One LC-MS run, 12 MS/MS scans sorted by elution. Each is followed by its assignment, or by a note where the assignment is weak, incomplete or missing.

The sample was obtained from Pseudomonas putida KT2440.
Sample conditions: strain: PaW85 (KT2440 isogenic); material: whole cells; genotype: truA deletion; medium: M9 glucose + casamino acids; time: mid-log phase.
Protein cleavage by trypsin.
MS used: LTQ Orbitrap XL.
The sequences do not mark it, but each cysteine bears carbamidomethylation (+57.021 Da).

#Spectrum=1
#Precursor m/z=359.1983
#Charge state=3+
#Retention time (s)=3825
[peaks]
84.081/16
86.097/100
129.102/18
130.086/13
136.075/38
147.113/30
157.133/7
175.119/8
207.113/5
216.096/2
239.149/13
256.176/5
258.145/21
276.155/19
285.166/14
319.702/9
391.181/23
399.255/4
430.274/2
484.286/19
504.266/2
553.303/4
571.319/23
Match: VRIDSLDEK isolated at M+1 99%
Assignments: 84.081 immonium K-NH3, 86.097 immonium L/I, 129.102 y1-H2O, 130.086 y1-NH3, 147.113 y1, 239.149 b2-NH3, 256.176 b2, 258.145 y2-H2O, 276.155 y2, 391.181 y3, 484.286 b4, 504.266 y4, 553.303 b5-H2O, 571.319 b5

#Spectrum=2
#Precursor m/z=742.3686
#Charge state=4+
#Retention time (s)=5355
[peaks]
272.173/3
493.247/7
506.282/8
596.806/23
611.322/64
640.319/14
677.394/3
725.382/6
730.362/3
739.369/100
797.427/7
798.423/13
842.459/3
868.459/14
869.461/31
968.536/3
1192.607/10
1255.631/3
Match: EGTKVEVVEDSSQVPTSPGQHLQGQEAK isolated at M+2 60%
Assignments: 493.247 y14+++, 596.806 y11++, 640.319 y12++, 725.382 b7-H2O, 730.362 y14-H2O++, 739.369 y14++, 842.459 b8, 1192.607 y11

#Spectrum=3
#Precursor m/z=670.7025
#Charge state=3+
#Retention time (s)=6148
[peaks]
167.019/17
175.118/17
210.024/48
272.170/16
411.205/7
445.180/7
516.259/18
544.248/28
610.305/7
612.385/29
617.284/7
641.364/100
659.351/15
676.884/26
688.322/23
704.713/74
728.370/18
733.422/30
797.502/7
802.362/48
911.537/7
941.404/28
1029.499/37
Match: GYSHVLAPATTNGKNILPR isolated at M+1 99%
Assignments: 175.118 y1, 272.170 y2, 445.180 b4, 544.248 b5, 612.385 y5, 641.364 y12++, 676.884 y13++, 728.370 b7, 733.422 y14++, 797.502 y7, 911.537 y8

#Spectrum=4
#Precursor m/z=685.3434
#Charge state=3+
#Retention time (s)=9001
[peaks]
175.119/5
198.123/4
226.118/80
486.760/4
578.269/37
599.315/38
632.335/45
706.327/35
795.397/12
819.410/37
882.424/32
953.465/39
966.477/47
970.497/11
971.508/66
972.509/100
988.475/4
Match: QTKAEFPEGIASYGTDALR 90%
Assignments: 175.119 y1, 632.335 y6, 795.397 y7, 882.424 y8, 953.465 y9, 988.475 b9

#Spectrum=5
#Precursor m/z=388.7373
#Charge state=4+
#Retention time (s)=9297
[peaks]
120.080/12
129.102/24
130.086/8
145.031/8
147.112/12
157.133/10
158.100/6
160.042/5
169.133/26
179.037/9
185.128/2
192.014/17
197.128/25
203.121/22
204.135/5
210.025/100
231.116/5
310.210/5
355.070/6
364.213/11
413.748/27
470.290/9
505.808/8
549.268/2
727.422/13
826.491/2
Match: MVPVIALVGRPNVGK isolated at M+2 99%
Assignments: 129.102 y1-H2O, 130.086 y1-NH3, 147.112 y1, 203.121 a2, 204.135 y2, 231.116 b2, 310.210 int(PVI), 364.213 y7++, 413.748 y8++, 470.290 y9++, 505.808 y10++, 727.422 y7, 826.491 y8

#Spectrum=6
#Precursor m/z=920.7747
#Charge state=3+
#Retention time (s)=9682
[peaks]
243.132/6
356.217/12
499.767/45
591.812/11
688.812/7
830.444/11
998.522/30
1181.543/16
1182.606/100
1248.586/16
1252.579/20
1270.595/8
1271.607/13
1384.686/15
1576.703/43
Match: FGAADVLRCEEQAEPSPAADEVQIR isolated at M+2 60%
Assignments: 499.767 y9++, 591.812 y11++, 688.812 b12++, 830.444 b8, 998.522 y9, 1182.606 y11, 1248.586 b11, 1576.703 b14

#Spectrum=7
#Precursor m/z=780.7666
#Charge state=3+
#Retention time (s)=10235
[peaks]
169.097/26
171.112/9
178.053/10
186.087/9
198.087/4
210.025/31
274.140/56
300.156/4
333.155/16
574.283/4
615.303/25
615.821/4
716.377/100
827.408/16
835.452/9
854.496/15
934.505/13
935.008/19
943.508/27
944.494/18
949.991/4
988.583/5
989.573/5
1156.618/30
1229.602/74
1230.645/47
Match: GIVKDIEVNTLGGVVQPGGQVMK isolated at M+2 60%
Assignments: 171.112 b2, 716.377 y7, 827.408 y8-NH3, 854.496 b8, 943.508 y9, 1156.618 y12

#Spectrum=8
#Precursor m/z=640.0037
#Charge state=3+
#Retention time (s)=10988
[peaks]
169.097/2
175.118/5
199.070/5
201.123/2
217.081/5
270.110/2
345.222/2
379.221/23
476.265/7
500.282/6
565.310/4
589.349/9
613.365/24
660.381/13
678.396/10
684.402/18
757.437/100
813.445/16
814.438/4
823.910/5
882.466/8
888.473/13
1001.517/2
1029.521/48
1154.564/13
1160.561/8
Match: RETIIAESEMPALMGLR isolated at M+1 99%
Assignments: 169.097 int(PA), 175.118 y1, 199.070 int(ES-H2O), 217.081 int(ES), 345.222 y3, 379.221 y7++, 476.265 y4, 500.282 b4, 589.349 y5, 613.365 b5, 660.381 y6, 684.402 b6, 757.437 y7, 813.445 b7, 882.466 b8-H2O, 888.473 y8, 1001.517 a9, 1029.521 b9, 1160.561 b10

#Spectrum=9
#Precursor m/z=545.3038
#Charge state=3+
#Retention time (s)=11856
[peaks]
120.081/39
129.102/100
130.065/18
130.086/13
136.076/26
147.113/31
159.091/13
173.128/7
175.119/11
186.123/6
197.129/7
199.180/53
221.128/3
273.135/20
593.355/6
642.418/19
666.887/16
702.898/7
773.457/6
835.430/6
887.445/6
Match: NWFNGLKMPSIVVK isolated at M+1 90%
Assignments: 120.081 immonium F, 129.102 y1-H2O, 130.086 y1-NH3, 147.113 y1, 159.091 immonium W, 173.128 y3++, 273.135 a2, 593.355 y11++, 642.418 y6, 666.887 y12++, 773.457 y7

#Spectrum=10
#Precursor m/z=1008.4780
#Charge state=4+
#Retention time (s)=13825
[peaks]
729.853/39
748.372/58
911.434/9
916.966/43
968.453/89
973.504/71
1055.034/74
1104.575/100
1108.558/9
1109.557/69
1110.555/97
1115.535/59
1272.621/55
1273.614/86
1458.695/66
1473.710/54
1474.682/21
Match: HAGVVDAEATIANDNRVVLYVWYDN(deam)EFGYSCQVVR 40%
Assignments: 748.372 y6, 911.434 y7, 916.966 b18++, 968.453 y8, 973.504 b19++, 1055.034 b20++, 1104.575 b21++, 1115.535 y9, 1458.695 b26++

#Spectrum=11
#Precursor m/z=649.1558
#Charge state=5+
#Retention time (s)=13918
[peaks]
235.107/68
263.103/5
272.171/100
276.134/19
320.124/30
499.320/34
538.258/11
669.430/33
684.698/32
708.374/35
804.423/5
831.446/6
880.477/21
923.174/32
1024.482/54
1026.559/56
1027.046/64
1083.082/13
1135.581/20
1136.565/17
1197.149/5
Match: IVDFGAFVNILPGKDGLVHISMLSDARVEK isolated at M+1 55%
Assignments: 276.134 int(FGA), 320.124 int(DFG), 684.698 y19+++, 804.423 y7, 831.446 b8-H2O, 880.477 b25+++, 1026.559 y19++, 1083.082 y20++, 1135.581 y10

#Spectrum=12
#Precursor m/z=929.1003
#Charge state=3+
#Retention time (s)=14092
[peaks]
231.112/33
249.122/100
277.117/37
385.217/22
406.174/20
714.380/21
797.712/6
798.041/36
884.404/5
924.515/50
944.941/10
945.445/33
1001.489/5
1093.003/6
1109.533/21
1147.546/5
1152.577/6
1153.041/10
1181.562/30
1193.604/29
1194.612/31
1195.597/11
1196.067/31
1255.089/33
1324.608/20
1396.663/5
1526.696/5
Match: EFFGSSQLSQFMDQNN(deam)PLSEITHK 40% or EFFGSSQLSQFMDQN(deam)NPLSEITHK 25% or EFFGSSQLSQFMDQ(deam)NNPLSEITHK 10% or EFFGSSQ(deam)LSQFMDQNNPLSEITHK 10%
Assignments (best match): 249.122 a2, 277.117 b2, 385.217 y3, 406.174 b3-H2O, 714.380 y6, 924.515 y8, 945.445 y16++, 1109.533 y19++, 1153.041 y20++, 1181.562 y21++, 1255.089 y22++, 1396.663 y12